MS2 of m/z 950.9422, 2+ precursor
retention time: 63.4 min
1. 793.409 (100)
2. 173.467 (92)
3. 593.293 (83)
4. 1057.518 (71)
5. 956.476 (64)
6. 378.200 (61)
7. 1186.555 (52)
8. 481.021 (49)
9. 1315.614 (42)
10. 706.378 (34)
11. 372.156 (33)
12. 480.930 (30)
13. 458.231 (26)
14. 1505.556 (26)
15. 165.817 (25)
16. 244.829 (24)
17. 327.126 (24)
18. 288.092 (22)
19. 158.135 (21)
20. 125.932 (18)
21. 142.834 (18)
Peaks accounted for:
378.200	y4
593.293	y6
706.378	y7
793.409	y8
956.476	y9
1057.518	y10
1186.555	y11
1315.614	y12
458.231	b4
372.156	internal-NEQ
Rank 1: ITNEQEETYSLSQSSGK [99%]
Mods: none
Precursor error: +0.0 ppm
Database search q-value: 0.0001
Neutral mass: 1899.870 Da
Residues whose order the peaks leave open: I1-E4, S12-Q13, S14-K17

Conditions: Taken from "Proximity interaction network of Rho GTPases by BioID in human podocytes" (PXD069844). Sampled organism(s): Homo sapiens. The peptides come from proteins digested with trypsin. MS/MS acquired on Orbitrap Fusion.